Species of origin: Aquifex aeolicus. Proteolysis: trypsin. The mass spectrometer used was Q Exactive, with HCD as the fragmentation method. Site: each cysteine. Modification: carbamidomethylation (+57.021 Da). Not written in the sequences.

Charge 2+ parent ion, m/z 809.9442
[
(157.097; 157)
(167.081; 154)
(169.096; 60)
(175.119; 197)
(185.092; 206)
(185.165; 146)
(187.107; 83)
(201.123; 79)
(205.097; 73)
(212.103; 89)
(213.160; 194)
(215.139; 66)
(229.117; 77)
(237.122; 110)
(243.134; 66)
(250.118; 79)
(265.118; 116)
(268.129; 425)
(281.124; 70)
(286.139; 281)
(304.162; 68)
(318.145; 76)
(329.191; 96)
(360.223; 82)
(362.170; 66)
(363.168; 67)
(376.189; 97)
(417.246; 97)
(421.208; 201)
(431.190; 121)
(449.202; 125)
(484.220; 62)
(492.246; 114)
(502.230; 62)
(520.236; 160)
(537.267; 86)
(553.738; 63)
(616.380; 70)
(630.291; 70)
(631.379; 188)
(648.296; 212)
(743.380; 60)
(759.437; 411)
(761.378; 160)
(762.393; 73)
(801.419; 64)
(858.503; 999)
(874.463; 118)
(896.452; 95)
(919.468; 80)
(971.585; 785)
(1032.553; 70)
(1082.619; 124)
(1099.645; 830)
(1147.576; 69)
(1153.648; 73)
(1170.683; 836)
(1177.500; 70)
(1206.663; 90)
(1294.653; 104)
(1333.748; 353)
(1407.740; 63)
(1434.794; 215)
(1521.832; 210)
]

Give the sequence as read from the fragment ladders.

The precursor ion at m/z 809.9442 carries charge 2+, so its neutral mass is 1617.874 Da.

y ladder as read from the C-terminus, with water plus a proton (19.018) as the base:
y1 175.119: +156.101 = R
y2 304.162: +129.043 = E
y3 417.246: +113.084 = L/I
y5 631.379: +214.133 = a mass that would fit L/I + T
y6 759.437: +128.058 = Q
y7 858.503: +99.066 = V
y8 971.585: +113.082 = L/I
y9 1099.645: +128.060 = Q
y10 1170.683: +71.038 = A
y11 1333.748: +163.065 = Y
y12 1434.794: +101.046 = T
y13 1521.832: +87.038 = S
Between the last y ion and the whole peptide (MH+): 97.05 = P

b series, read from the N-terminus, starting from a proton (1.007):
b2 185.092: +184.085 = a mass that would fit P + S
b3 286.139: +101.047 = T
b4 449.202: +163.063 = Y
b5 520.236: +71.034 = A
b6 648.296: +128.060 = Q
b7 761.378: +113.082 = L/I

Combined: PSTYAQLVQ(214.133 Da)LER. These steps give only the mass of each gap. Any L could be I.

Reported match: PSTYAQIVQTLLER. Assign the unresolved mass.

214.133 = TL (calculated 214.132)
The whole peptide comes to 1617.873 Da, against 1617.874 measured.

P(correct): 0.99
Peak labels:
858.503,y7
1170.683,y10
1099.645,y9
971.585,y8
268.129,b3-H2O
759.437,y6
1333.748,y11
286.139,b3
1434.794,y12
648.296,b6
1521.832,y13
185.092,b2
421.208,a4
175.119,y1
213.160,int IV
631.379,y5
761.378,b7
520.236,b5
157.097,a2
167.081,b2-H2O
185.165,int IV-CO
449.202,b4
1082.619,y9-NH3
431.190,b4-H2O
265.118,int TY
492.246,a5
237.122,int TY-CO
417.246,y3
1153.648,y10-NH3
630.291,b6-H2O
304.162,y2
363.168,int YAQ
215.139,int TL
243.134,int LE
801.419,parent-NH3^2
502.230,b5-H2O
743.380,b7-H2O